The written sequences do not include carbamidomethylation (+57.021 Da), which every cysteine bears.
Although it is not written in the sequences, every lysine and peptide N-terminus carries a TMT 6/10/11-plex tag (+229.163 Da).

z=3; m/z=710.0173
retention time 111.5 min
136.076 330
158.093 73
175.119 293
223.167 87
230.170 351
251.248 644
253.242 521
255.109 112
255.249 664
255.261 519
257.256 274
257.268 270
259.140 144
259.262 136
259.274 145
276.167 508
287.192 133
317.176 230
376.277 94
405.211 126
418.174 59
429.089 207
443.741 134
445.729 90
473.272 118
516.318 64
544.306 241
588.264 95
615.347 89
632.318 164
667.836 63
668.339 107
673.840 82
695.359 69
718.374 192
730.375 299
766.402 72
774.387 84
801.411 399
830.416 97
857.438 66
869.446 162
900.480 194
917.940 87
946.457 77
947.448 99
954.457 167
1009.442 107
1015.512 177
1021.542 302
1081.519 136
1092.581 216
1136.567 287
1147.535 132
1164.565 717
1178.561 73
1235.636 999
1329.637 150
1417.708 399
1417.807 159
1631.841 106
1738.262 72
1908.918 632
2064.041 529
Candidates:
1) GWAADRYDVM(ox)ALEETR (prob. 99%)
Molecular formula: C89[13C]4H143N24[15N]O30S; Calculated mass: 2127.0258 Da; Observed mass: 2127.030 Da
Assignments:
175.119 y1+
276.167 y2+
405.211 y3+
718.374 y6+
287.192 b1+
473.272 b2+
544.306 b3+
615.347 b4+
730.375 b5+
443.741 b6++
1164.565 b8+
632.318 b9++
158.093 y1-NH3+
259.140 y2-NH3+
801.411 y7-CH4SO+
900.480 y8-CH4SO+
947.448 y8-NH3+
1015.512 y9-CH4SO+
869.446 b6-NH3+
1147.535 b8-NH3+
1417.708 b11-CH4SO+
917.940 b14-H2O++
516.318 a3+
1136.567 a8+
136.076 imm. Y
230.170 tag ion

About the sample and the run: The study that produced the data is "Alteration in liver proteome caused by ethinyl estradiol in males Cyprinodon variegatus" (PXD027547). Sample species: Cyprinodon variegatus. Recorded for this sample: run type: fraction series; material: liver; sex: male; TMT mix: 5 ethinyl estradiol 100 ng/L pools and 5 solvent control (DMSO) pools; time: 7 days exposure. The protease here was trypsin. The peptides were measured on LTQ Orbitrap Elite.